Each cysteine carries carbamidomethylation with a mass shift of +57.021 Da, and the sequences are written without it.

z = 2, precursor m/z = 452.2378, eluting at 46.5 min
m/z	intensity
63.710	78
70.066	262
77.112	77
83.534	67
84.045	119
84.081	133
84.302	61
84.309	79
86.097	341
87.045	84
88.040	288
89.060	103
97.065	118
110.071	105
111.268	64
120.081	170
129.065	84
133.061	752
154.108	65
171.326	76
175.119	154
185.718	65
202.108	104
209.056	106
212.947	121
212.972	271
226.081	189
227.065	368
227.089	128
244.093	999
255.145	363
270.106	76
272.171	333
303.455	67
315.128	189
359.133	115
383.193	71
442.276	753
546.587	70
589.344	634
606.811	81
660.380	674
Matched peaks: 175.119: y1, 272.171: y2, 442.276: y4, 589.344: y5, 660.380: y6, 244.093: b2, 315.128: b3, 255.145: y2-NH3, 226.081: b2-H2O, 227.065: b2-NH3, 88.040: a1, 70.066: immonium P, 84.045: immonium Q-NH3, 86.097: immonium L/I, 120.081: immonium F
Proposed peptide: DQAFGLPR
Confidence: confident, 99%
Mods: none; Calculated monoisotopic mass: 902.4610 Da; Intensity explained: 64%; Protein match: Heat shock protein beta-1 (HSPB1, P04792); Residues: 30-37; Taxon: Homo sapiens; Specificity: one end was not made by the enzyme; Order not shown by the fragments: D1-Q2, G5-L6

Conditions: Taxonomy: Homo sapiens. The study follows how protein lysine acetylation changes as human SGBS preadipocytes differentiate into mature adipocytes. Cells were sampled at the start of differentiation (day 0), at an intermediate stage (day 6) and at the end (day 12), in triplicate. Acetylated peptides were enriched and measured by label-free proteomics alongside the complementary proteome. Sample conditions: strain: SGBS; material: differentiating adipocytes (cells); treatment: adipogenic differentiation; extract: acetyl-lysine immunoaffinity enriched peptides. Protease: trypsin. Data acquired on Q Exactive HF.